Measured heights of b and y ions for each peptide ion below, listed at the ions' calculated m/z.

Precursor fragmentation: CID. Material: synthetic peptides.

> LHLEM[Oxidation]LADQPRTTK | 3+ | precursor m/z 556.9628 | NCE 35
{709.869, 100} "y12²⁺"
{251.150, 25} "b2"
{653.327, 18} "y11²⁺"
{711.364, 17} "b12²⁺"
{602.362, 10} "y5"
{730.421, 10} "y6"
{365.714, 8} "y6²⁺"
{364.234, 7} "b3"
{753.396, 7} "b6"
{939.460, 7} "b8"
{588.806, 5} "y10²⁺"
{845.448, 5} "y7"
{458.746, 4} "y8²⁺"
{761.888, 4} "b13²⁺"
{778.398, 4} "y13²⁺"
{640.312, 3} "b5"
{412.720, 2} "b7²⁺"
{493.277, 2} "b4"
{515.288, 2} "y9²⁺"
{824.433, 2} "b7"
{916.485, 2} "y8"
{377.202, 1} "b6²⁺"
{423.227, 1} "y7²⁺"
{470.234, 1} "b8²⁺"
{534.263, 1} "b9²⁺"

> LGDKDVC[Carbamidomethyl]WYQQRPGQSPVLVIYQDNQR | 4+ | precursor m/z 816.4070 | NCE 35
{776.392, 100} "b20³⁺"
{1164.084, 76} "b20²⁺"
{743.369, 60} "b19³⁺"
{1114.549, 47} "b19²⁺"
{1058.007, 40} "b18²⁺"
{1220.626, 32} "b21²⁺"
{660.306, 31} "y5"
{936.453, 26} "y7"
{823.369, 21} "y6"
{532.247, 20} "y4"
{868.441, 18} "b22³⁺"
{775.364, 15} "b12²⁺"
{823.891, 15} "b13²⁺"
{705.674, 14} "b18³⁺"
{911.127, 12} "b23³⁺"
{949.469, 12} "b24³⁺"
{417.220, 10} "y3"
{412.188, 8} "y6²⁺"
{959.947, 8} "b16²⁺"
{974.440, 8} "b8"
{987.484, 8} "b25³⁺"
{1035.522, 8} "y8"
{916.431, 7} "b15²⁺"
{1030.170, 6} "b26³⁺"
{912.122, 5} "y22³⁺"
{468.730, 4} "y7²⁺"
{788.361, 4} "b7"
{825.756, 4} "y20³⁺"
{1302.157, 4} "b22²⁺"
{518.265, 3} "y8²⁺"
{574.807, 3} "y9²⁺"
{640.300, 3} "b16³⁺"
{672.867, 3} "y11²⁺"
{303.178, 2} "y2"
{628.330, 2} "b6"
{666.689, 2} "y17³⁺"
{1137.503, 2} "b9"
{1148.606, 2} "y9"
{330.657, 1} "y5²⁺"
{697.314, 1} "b11²⁺"
{780.412, 1} "y13²⁺"
{1050.512, 1} "y26³⁺"

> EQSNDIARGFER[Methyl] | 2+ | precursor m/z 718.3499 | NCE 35
{431.748, 100} "y7²⁺"
{653.829, 66} "y11²⁺"
{1247.565, 32} "b11"
{522.267, 26} "y4"
{862.489, 13} "y7"
{589.799, 12} "y10²⁺"
{914.433, 9} "b8"
{489.262, 6} "y8²⁺"
{1118.522, 6} "b10"
{574.210, 4} "b5"
{624.286, 4} "b11²⁺"
{678.368, 4} "y5"
{546.283, 3} "y9²⁺"
{687.294, 3} "b6"
{318.177, 2} "y2"
{375.206, 2} "y6²⁺"
{749.405, 2} "y6"
{345.140, 1} "b3"
{465.246, 1} "y3"
{486.231, 1} "b9²⁺"

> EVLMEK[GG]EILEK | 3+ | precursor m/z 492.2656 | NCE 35
{437.256, 100} "y6²⁺"
{502.324, 51} "y4"
{389.239, 50} "y3"
{567.297, 47} "y8²⁺"
{501.777, 35} "y7²⁺"
{631.366, 27} "y5"
{623.839, 21} "y9²⁺"
{276.155, 11} "y2"
{473.243, 6} "b4"
{251.665, 5} "y4²⁺"
{147.113, 4} "y1"
{600.321, 2} "b9²⁺"
{602.285, 2} "b5"
{229.118, 1} "b2"
{316.187, 1} "y5²⁺"
{422.715, 1} "b6²⁺"
{664.842, 1} "b10²⁺"
{673.373, 1} "y10²⁺"

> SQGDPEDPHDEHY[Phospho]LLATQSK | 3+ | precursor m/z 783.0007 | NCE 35
{980.428, 100} "y16²⁺"
{1066.452, 67} "y18²⁺"
{809.867, 54} "y13²⁺"
{729.269, 12} "b7"
{761.340, 9} "y12²⁺"
{388.146, 7} "b4"
{867.380, 7} "y14²⁺"
{931.901, 6} "y15²⁺"
{760.456, 4} "y7"
{1037.941, 4} "y17²⁺"
{1057.429, 4} "b18²⁺"
{534.288, 3} "y5"
{635.297, 3} "y10²⁺"
{692.811, 3} "y11²⁺"
{463.251, 2} "y4"
{614.242, 2} "b6"
{647.372, 2} "y6"
{672.758, 2} "b12²⁺"
{850.815, 2} "b14²⁺"
{907.357, 2} "b15²⁺"
{963.380, 2} "b9"
{1078.407, 2} "b10"
{1100.945, 2} "b19²⁺"
{604.229, 1} "b11²⁺"
{826.321, 1} "b8"
{942.875, 1} "b16²⁺"
{993.399, 1} "b17²⁺"
{1003.486, 1} "y8"

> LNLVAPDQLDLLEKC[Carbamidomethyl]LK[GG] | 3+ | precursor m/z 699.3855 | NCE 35
{828.935, 100} "y13²⁺"
{793.416, 41} "y12²⁺"
{878.469, 29} "y14²⁺"
{341.218, 9} "b3"
{228.134, 8} "b2"
{440.287, 4} "b4"
{511.324, 3} "b5"
{261.156, 2} "y1"
{662.365, 2} "y4"
{992.033, 2} "y16²⁺"
{396.208, 1} "y5²⁺"
{623.347, 1} "y9²⁺"
{791.408, 1} "y5"